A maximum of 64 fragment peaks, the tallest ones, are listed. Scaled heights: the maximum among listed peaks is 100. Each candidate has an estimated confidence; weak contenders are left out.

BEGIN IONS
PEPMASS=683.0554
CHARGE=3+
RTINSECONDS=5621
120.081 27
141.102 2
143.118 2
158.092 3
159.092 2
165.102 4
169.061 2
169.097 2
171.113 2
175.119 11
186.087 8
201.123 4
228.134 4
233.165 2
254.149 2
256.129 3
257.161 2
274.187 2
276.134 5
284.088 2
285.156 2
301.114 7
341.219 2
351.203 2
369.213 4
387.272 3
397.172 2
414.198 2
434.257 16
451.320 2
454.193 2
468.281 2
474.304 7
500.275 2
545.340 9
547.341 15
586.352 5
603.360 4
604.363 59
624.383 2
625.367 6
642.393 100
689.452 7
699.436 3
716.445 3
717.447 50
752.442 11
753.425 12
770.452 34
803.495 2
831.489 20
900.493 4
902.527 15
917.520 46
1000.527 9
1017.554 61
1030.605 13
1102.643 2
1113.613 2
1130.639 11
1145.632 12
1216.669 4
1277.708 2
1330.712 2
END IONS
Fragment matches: y1 175.119 | y2 274.187 | y3 387.272 | y4 474.304 | y5 545.340 | y6 642.393 | y7 770.452 | y8 917.520 | y9 1030.605 | y10 1145.632 | y11 1216.669 | y12 1330.712 | b1 434.257 | b2 547.341 | b3 604.363 | b4 717.447 | b5 831.489 | b6 902.527 | b7 1017.554 | b8 1130.639 | b9 1277.708 | y1-NH3 158.092 | y2-NH3 257.161 | y6-H2O 624.383 | y6-NH3 625.367 | y7-H2O 752.442 | y7-NH3 753.425 | y8-NH3 900.493 | b3-H2O 586.352 | b4-H2O 699.436 | b7-NH3 1000.527 | b8-NH3 1113.613 | a4 689.452 | a5 803.495 | a8 1102.643 | PA-CO internal 141.102 | LG-CO internal 143.118 | PA internal 169.097 | LG internal 171.113 | NA internal 186.087 | SL internal 201.123 | LN internal 228.134 | PAS internal 256.129 | FQ internal 276.134 | GLN internal 285.156 | NAD internal 301.114 | PASL internal 369.213 | LNAD internal 414.198 | PASLV internal 468.281 | imm(F) 120.081
Ranked matches:
- [TMTpro]-ELGLNADLFQPASLVR (prob. 0.99)
Mods: a TMTpro tag on the N-terminus
Error: +0.5 ppm
Intensity explained: 95%
Bonds covered: 15 of 15
Protein match: E3 ubiquitin-protein ligase HECTD3 (Hectd3, F1LVZ9)
Protein's organism: Rattus norvegicus
Measured neutral mass: 2046.144 Da
Order not shown by the fragments: none

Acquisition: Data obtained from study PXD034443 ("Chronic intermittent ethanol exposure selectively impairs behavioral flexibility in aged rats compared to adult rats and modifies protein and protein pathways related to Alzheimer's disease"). This one is from Rattus norvegicus. Conditions of this sample: material: hippocampus; time: aged (70 weeks old at start); tmt mix: ethanol gavage and water gavage rats; fraction: 7. The digestion used trypsin. Spectra from Q Exactive HF.